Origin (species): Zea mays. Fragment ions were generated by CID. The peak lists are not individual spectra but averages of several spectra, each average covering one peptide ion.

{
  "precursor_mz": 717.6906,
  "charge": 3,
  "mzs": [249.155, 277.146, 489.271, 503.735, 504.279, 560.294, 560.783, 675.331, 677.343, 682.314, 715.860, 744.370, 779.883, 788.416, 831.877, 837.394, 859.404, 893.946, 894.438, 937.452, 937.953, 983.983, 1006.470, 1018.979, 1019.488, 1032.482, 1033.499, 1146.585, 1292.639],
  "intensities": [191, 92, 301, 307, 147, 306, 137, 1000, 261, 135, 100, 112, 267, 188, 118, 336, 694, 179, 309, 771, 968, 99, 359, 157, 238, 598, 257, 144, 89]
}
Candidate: KC(cam)SPC(cam)IIFIDEIDAIGGSR
Estimated probability: 90%
Molecular formula: C92H151N25O30S2
Monoisotopic mass: 2150.0500 Da
Explained intensity: 46%
Bonds covered: 6 of 18
Order not shown by the fragments: K1-I7, D10-E11, D13-A14, I15-R19
Annotated peaks:
| m/z | ion |
|---|---|
| 489.271 | y5 |
| 675.331 | y7 |
| 788.416 | y8 |
| 1032.482 | y10 |
| 1292.639 | y12 |
| 859.404 | b7 |
| 1006.470 | b8 |
| 503.735 | b8^2+ |
| 682.314 | b11^2+ |
| 831.877 | b14^2+ |
| 1033.499 | y10 isotope |